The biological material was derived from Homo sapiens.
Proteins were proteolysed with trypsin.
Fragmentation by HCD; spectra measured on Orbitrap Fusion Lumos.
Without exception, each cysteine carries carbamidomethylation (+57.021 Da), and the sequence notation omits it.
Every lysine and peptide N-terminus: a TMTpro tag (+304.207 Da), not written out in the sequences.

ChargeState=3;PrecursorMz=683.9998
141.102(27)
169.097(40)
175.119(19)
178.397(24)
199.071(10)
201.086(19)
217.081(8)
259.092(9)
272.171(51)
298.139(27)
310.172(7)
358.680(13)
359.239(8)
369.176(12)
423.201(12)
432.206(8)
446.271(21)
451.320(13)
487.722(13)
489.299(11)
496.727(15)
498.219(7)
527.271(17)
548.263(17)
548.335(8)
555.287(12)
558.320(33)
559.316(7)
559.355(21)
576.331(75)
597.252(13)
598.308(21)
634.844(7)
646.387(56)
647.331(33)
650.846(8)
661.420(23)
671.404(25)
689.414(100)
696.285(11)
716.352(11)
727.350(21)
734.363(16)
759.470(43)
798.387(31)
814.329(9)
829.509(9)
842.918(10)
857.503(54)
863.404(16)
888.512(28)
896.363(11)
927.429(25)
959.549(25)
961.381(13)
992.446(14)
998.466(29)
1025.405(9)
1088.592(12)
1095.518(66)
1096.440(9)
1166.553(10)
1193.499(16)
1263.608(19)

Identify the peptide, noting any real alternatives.
PSSIPAPAEAEAWS[Phospho]PR
Probability correct: 90%
Next best: none in contention

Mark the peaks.
b(4) at 689.414 | b(3) at 576.331 | y(10)-H3PO4 at 1095.518 | b(6) at 857.503 | y(2) at 272.171 | PA internal at 169.097 | b(3)-H2O at 558.320 | y(7)-H3PO4 at 798.387 | y(9)-H3PO4 at 998.466 | PA-CO internal at 141.102 | PAE internal at 298.139 | y(8)-H3PO4 at 927.429 | b(4)-H2O at 671.404 | a(4) at 661.420 | y(5)-H3PO4 at 598.308 | y(6)-H3PO4 at 727.350 | y(12)-H3PO4 at 1263.608 | y(1) at 175.119 | AE internal at 201.086 | y(10)-H3PO4++ at 548.263 | y(4)-H3PO4 at 527.271 | y(10) at 1193.499 | y(10)++ at 597.252 | APAE internal at 369.176 | y(7) at 896.363 | y(5) at 696.285 | b(2) at 489.299 | y(11)-H3PO4 at 1166.553 | y(8) at 1025.405 | a(6) at 829.509 | y(9) at 1096.440 | a(3) at 548.335 | PAEAE internal at 498.219

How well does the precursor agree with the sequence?
Calculation gives m/z 684.0037, hence an error of -5.7 ppm.

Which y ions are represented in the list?
y1, y2, y5, y7, y8, y9 and y10.

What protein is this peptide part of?
Interleukin-1 receptor-associated kinase 1 (IRAK1, P51617), residues 118 to 133.

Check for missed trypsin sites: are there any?
Missed cleavages: none.